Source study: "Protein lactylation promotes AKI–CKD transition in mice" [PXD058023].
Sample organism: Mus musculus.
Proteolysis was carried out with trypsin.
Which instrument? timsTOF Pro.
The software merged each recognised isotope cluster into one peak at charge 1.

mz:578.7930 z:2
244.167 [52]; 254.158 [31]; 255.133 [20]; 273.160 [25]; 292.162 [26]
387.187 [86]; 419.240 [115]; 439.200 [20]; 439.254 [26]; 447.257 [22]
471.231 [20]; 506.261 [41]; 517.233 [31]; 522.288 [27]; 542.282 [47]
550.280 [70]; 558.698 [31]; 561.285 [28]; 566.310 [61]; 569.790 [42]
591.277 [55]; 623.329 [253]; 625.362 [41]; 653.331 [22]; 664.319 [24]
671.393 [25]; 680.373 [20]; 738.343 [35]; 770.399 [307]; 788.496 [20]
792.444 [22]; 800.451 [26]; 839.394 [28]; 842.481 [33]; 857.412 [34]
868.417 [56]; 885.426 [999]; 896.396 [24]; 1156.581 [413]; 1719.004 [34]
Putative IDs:
* GK[hydroxyisobutyryl]DFGFFPR - 90%
Chemical formula: C56H77N13O14 | Precursor mass error: +0.1 ppm | Matched intensity: 47% | Cleavages seen: 5 of 8 | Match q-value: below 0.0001 | Protein: Melanoma inhibitory activity protein 2 (Mia2, Q91ZV0) | Species: Mus musculus | Observed mass: 1155.571 Da
Fragment ions: 1156.581 is parent, 770.399 is y6, 623.329 is y5, 419.240 is y3, 387.187 is b3, 550.280 is y8++, 566.310 is y4, 591.277 is b5, 244.167 is a2, 569.790 is parent-H2O++, 738.343 is b6, 517.233 is b4-NH3, 255.133 is b2-NH3